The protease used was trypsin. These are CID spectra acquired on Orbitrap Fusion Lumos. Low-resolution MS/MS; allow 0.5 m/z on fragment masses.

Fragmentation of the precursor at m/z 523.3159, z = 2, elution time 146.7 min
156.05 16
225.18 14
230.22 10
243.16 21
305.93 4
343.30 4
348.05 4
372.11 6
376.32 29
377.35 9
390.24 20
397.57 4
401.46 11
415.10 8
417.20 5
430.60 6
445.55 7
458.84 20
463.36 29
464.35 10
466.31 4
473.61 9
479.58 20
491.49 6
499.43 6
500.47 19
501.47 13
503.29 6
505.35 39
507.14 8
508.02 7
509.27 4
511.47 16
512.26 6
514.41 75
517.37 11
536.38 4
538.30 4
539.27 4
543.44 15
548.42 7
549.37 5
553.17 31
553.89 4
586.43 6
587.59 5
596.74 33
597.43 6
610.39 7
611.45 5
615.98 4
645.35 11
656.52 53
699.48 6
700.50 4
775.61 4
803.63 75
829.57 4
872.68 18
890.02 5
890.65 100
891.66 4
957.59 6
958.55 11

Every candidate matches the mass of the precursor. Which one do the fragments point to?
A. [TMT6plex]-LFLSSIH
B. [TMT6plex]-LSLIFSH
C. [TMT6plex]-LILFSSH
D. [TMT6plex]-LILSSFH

B fits best.

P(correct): 99%
Peak annotations: 156.05 (y1); 225.18 (y2-H2O); 243.16 (y2); 343.30 (b1); 390.24 (y3); 503.29 (y4); 514.41 (p-H2O^2); 543.44 (b3); 656.52 (b4); 775.61 (a5); 803.63 (b5); 872.68 (b6-H2O); 890.65 (b6); 891.66 (b6 13C)